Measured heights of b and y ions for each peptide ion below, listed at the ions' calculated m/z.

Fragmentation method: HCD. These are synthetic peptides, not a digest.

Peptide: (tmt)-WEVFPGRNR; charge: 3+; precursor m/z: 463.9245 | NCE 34
mz: 545.292, int: 100 (b(2)+)
mz: 644.361, int: 69 (b(3)+)
mz: 300.172, int: 68 (y(5)++)
mz: 423.241, int: 62 (y(7)++)
mz: 175.119, int: 32 (y(1)+)
mz: 599.337, int: 32 (y(5)+)
mz: 373.706, int: 19 (y(6)++)
mz: 416.250, int: 17 (b(1)+)
mz: 487.762, int: 16 (y(8)++)
mz: 608.327, int: 14 (b(8)++)
mz: 791.429, int: 14 (b(4)+)
mz: 289.162, int: 10 (y(2)+)
mz: 551.306, int: 9 (b(7)++)
mz: 502.284, int: 7 (y(4)+)
mz: 746.406, int: 4 (y(6)+)
mz: 845.474, int: 2 (y(7)+)
mz: 974.517, int: 2 (y(8)+)
mz: 223.135, int: 1 (y(3)++)
mz: 251.646, int: 1 (y(4)++)
mz: 445.263, int: 1 (y(3)+)

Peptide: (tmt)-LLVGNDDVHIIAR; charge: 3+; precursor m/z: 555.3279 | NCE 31
mz: 305.195, int: 100 (y(5)++)
mz: 956.525, int: 98 (b(7)+)
mz: 472.324, int: 96 (y(4)+)
mz: 609.383, int: 82 (y(5)+)
mz: 354.729, int: 56 (y(6)++)
mz: 359.240, int: 51 (y(3)+)
mz: 596.830, int: 43 (b(9)++)
mz: 1055.593, int: 43 (b(8)+)
mz: 456.338, int: 39 (b(2)+)
mz: 612.428, int: 21 (b(4)+)
mz: 841.498, int: 17 (b(6)+)
mz: 412.243, int: 16 (y(7)++)
mz: 653.372, int: 16 (b(10)++)
mz: 175.119, int: 14 (y(1)+)
mz: 343.254, int: 14 (b(1)+)
mz: 708.452, int: 14 (y(6)+)
mz: 246.156, int: 11 (y(2)+)
mz: 726.471, int: 10 (b(5)+)
mz: 823.478, int: 9 (y(7)+)
mz: 469.756, int: 8 (y(8)++)
mz: 938.505, int: 8 (y(8)+)
mz: 1109.570, int: 7 (y(10)+)
mz: 604.823, int: 5 (y(11)++)
mz: 526.778, int: 4 (y(9)++)
mz: 661.365, int: 4 (y(12)++)
mz: 709.914, int: 4 (b(11)++)
mz: 745.432, int: 3 (b(12)++)
mz: 1052.548, int: 2 (y(9)+)

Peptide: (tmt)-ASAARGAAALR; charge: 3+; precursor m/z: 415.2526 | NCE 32
mz: 478.777, int: 100 (b(9)++)
mz: 558.336, int: 63 (y(6)+)
mz: 175.119, int: 58 (y(1)+)
mz: 459.276, int: 44 (b(3)+)
mz: 535.319, int: 42 (b(10)++)
mz: 430.277, int: 28 (y(4)+)
mz: 443.259, int: 28 (b(8)++)
mz: 530.314, int: 24 (b(4)+)
mz: 472.275, int: 17 (y(10)++)
mz: 343.711, int: 16 (b(5)++)
mz: 388.239, int: 14 (b(2)+)
mz: 501.314, int: 14 (y(5)+)
mz: 359.240, int: 11 (y(3)+)
mz: 956.547, int: 6 (b(9)+)
mz: 288.203, int: 4 (y(2)+)
mz: 301.207, int: 4 (b(1)+)
mz: 407.740, int: 4 (b(7)++)
mz: 885.510, int: 4 (b(8)+)
mz: 428.759, int: 3 (y(9)++)
mz: 357.722, int: 2 (y(7)++)
mz: 372.222, int: 2 (b(6)++)
mz: 215.642, int: 1 (y(4)++)
mz: 393.241, int: 1 (y(8)++)

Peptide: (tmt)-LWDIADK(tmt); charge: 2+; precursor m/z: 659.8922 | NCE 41
mz: 644.361, int: 100 (b(3)+)
mz: 376.276, int: 90 (y(1)+)
mz: 343.254, int: 70 (b(1)+)
mz: 562.340, int: 30 (y(3)+)
mz: 675.424, int: 30 (y(4)+)
mz: 491.303, int: 21 (y(2)+)
mz: 529.334, int: 15 (b(2)+)
mz: 757.445, int: 14 (b(4)+)
mz: 790.451, int: 13 (y(5)+)
mz: 943.509, int: 13 (b(6)+)
mz: 976.530, int: 13 (y(6)+)
mz: 828.482, int: 8 (b(5)+)

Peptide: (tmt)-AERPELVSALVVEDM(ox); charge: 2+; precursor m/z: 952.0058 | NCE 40
mz: 591.838, int: 100 (b(9)++)
mz: 648.380, int: 77 (b(10)++)
mz: 556.319, int: 53 (b(8)++)
mz: 166.053, int: 33 (y(1)+)
mz: 281.080, int: 25 (y(2)+)
mz: 697.914, int: 17 (b(11)++)
mz: 1182.668, int: 15 (b(9)+)
mz: 1295.752, int: 11 (b(10)+)
mz: 301.207, int: 10 (b(1)+)
mz: 512.803, int: 9 (b(7)++)
mz: 586.351, int: 9 (b(3)+)
mz: 430.250, int: 7 (b(2)+)
mz: 812.446, int: 7 (b(5)+)
mz: 1111.631, int: 6 (b(8)+)
mz: 747.448, int: 4 (b(12)++)
mz: 925.530, int: 3 (b(6)+)
mz: 1394.820, int: 3 (b(11)+)
mz: 410.123, int: 2 (y(3)+)
mz: 869.483, int: 2 (b(14)++)
mz: 1024.599, int: 2 (b(7)+)
mz: 683.404, int: 1 (b(4)+)

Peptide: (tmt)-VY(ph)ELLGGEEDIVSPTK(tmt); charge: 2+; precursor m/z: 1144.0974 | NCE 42
mz: 574.376, int: 100 (y(3)+)
mz: 701.311, int: 84 (b(3)+)
mz: 661.408, int: 74 (y(4)+)
mz: 329.239, int: 64 (b(1)+)
mz: 376.276, int: 63 (y(1)+)
mz: 814.395, int: 58 (b(4)+)
mz: 572.268, int: 35 (b(2)+)
mz: 927.479, int: 28 (b(5)+)
mz: 1414.634, int: 19 (b(10)+)
mz: 760.477, int: 17 (y(5)+)
mz: 477.323, int: 15 (y(2)+)
mz: 984.500, int: 13 (b(6)+)
mz: 873.561, int: 9 (y(6)+)
mz: 1041.522, int: 6 (b(7)+)
mz: 1170.565, int: 5 (b(8)+)
mz: 1299.607, int: 5 (b(9)+)
mz: 1360.716, int: 5 (y(11)+)
mz: 1527.718, int: 3 (b(11)+)
mz: 988.588, int: 2 (y(7)+)
mz: 1117.630, int: 2 (y(8)+)

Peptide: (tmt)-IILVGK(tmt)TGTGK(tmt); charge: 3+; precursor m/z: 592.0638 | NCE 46
mz: 343.254, int: 100 (b(1)+)
mz: 456.338, int: 77 (b(2)+)
mz: 569.422, int: 53 (b(3)+)
mz: 692.414, int: 31 (y(5)+)
mz: 591.366, int: 30 (y(4)+)
mz: 433.297, int: 21 (y(2)+)
mz: 668.491, int: 19 (b(4)+)
mz: 376.276, int: 13 (y(1)+)
mz: 553.850, int: 13 (y(7)++)
mz: 534.345, int: 12 (y(3)+)
mz: 659.927, int: 10 (y(9)++)
mz: 1106.693, int: 9 (y(7)+)
mz: 603.385, int: 8 (y(8)++)
mz: 716.469, int: 8 (y(10)++)
mz: 725.512, int: 7 (b(5)+)
mz: 525.340, int: 4 (y(6)++)
mz: 1205.762, int: 4 (y(8)+)
mz: 541.889, int: 2 (b(6)++)
mz: 1318.846, int: 1 (y(9)+)

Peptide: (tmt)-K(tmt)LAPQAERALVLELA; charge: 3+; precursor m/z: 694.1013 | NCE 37
mz: 386.278, int: 100 (b(3)++)
mz: 939.582, int: 70 (b(13)++)
mz: 818.519, int: 60 (b(11)++)
mz: 350.760, int: 59 (b(2)++)
mz: 875.061, int: 47 (b(12)++)
mz: 203.139, int: 37 (y(2)+)
mz: 768.985, int: 36 (b(10)++)
mz: 294.218, int: 30 (b(1)++)
mz: 1309.747, int: 22 (y(12)+)
mz: 587.428, int: 18 (b(1)+)
mz: 498.834, int: 14 (b(5)++)
mz: 771.549, int: 14 (b(3)+)
mz: 700.512, int: 11 (b(2)+)
mz: 712.443, int: 10 (b(9)++)
mz: 534.352, int: 8 (b(6)++)
mz: 598.874, int: 7 (b(7)++)
mz: 676.924, int: 7 (b(8)++)
mz: 1084.636, int: 5 (y(10)+)
mz: 884.556, int: 4 (y(8)+)
mz: 1380.785, int: 4 (y(13)+)
mz: 1493.869, int: 4 (y(14)+)
mz: 434.805, int: 2 (b(4)++)
mz: 1196.740, int: 2 (b(7)+)
mz: 1212.695, int: 2 (y(11)+)
mz: 1013.599, int: 1 (y(9)+)

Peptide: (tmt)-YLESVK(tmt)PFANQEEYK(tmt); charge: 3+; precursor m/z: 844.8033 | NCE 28
mz: 589.863, int: 100 (b(6)++)
mz: 747.442, int: 39 (b(9)++)
mz: 1354.684, int: 34 (y(9)+)
mz: 997.535, int: 31 (b(13)++)
mz: 711.924, int: 29 (b(8)++)
mz: 949.525, int: 26 (y(12)++)
mz: 933.014, int: 24 (b(12)++)
mz: 804.464, int: 21 (b(10)++)
mz: 856.475, int: 21 (y(10)++)
mz: 868.493, int: 21 (b(11)++)
mz: 393.234, int: 20 (b(1)+)
mz: 635.360, int: 20 (b(3)+)
mz: 668.382, int: 20 (y(3)+)
mz: 376.276, int: 19 (y(1)+)
mz: 539.339, int: 19 (y(2)+)
mz: 1039.526, int: 19 (y(6)+)
mz: 821.461, int: 17 (b(5)+)
mz: 1070.588, int: 17 (y(14)++)
mz: 797.424, int: 16 (y(4)+)
mz: 925.483, int: 16 (y(5)+)
mz: 506.318, int: 14 (b(2)+)
mz: 677.846, int: 14 (y(9)++)
mz: 1014.046, int: 13 (y(13)++)
mz: 906.009, int: 10 (y(11)++)
mz: 1110.563, int: 10 (y(7)+)
mz: 1079.067, int: 9 (b(14)++)

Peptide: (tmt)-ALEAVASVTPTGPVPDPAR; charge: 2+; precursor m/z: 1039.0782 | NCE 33
mz: 343.209, int: 100 (y(3)+)
mz: 614.371, int: 24 (b(4)+)
mz: 713.440, int: 24 (b(5)+)
mz: 543.334, int: 21 (b(3)+)
mz: 301.207, int: 17 (b(1)+)
mz: 784.477, int: 17 (b(6)+)
mz: 1071.625, int: 17 (b(9)+)
mz: 414.291, int: 12 (b(2)+)
mz: 1006.532, int: 12 (y(10)+)
mz: 175.119, int: 10 (y(1)+)
mz: 871.509, int: 10 (b(7)+)
mz: 1107.579, int: 10 (y(11)+)
mz: 1364.717, int: 10 (y(14)+)
mz: 555.289, int: 7 (y(5)+)
mz: 1293.680, int: 7 (y(13)+)
mz: 970.577, int: 5 (b(8)+)
mz: 1534.822, int: 5 (y(16)+)
mz: 808.431, int: 2 (y(8)+)
mz: 1206.648, int: 2 (y(12)+)
mz: 1463.785, int: 2 (y(15)+)
mz: 1734.948, int: 2 (b(16)+)

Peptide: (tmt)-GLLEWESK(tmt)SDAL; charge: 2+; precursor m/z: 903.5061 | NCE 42
mz: 400.276, int: 100 (b(2)+)
mz: 287.192, int: 84 (b(1)+)
mz: 642.402, int: 74 (b(4)+)
mz: 513.360, int: 51 (b(3)+)
mz: 802.440, int: 21 (b(10)++)
mz: 957.524, int: 20 (b(6)+)
mz: 849.488, int: 16 (y(6)+)
mz: 828.482, int: 15 (b(5)+)
mz: 1164.610, int: 9 (y(8)+)
mz: 762.456, int: 8 (y(5)+)
mz: 978.531, int: 8 (y(7)+)
mz: 1044.556, int: 6 (b(7)+)
mz: 1293.652, int: 5 (y(9)+)
mz: 701.411, int: 4 (b(8)++)
mz: 744.927, int: 3 (b(9)++)
mz: 760.414, int: 2 (y(11)++)
mz: 837.959, int: 2 (b(11)++)
mz: 1406.736, int: 2 (y(10)+)
mz: 132.102, int: 1 (y(1)+)
mz: 203.139, int: 1 (y(2)+)

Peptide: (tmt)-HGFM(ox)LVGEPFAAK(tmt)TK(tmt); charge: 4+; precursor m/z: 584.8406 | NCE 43
mz: 359.681, int: 100 (b(4)++)
mz: 571.319, int: 44 (b(3)+)
mz: 286.163, int: 43 (b(3)++)
mz: 610.892, int: 38 (y(7)++)
mz: 424.251, int: 27 (b(2)+)
mz: 488.831, int: 22 (y(5)++)
mz: 562.366, int: 15 (y(6)++)
mz: 718.354, int: 15 (b(4)+)
mz: 367.229, int: 11 (b(1)+)
mz: 453.313, int: 11 (y(4)++)
mz: 477.323, int: 11 (y(2)+)
mz: 654.362, int: 11 (b(14)+++)
mz: 376.276, int: 10 (y(1)+)
mz: 703.924, int: 9 (y(9)++)
mz: 212.629, int: 5 (b(2)++)
mz: 416.223, int: 5 (b(5)++)
mz: 184.118, int: 4 (b(1)++)
mz: 417.794, int: 4 (y(3)++)
mz: 831.438, int: 3 (b(5)+)
mz: 905.618, int: 3 (y(4)+)
mz: 834.581, int: 2 (y(3)+)
mz: 976.656, int: 2 (y(5)+)
mz: 675.413, int: 1 (y(8)++)
mz: 753.458, int: 1 (y(10)++)
mz: 930.507, int: 1 (b(6)+)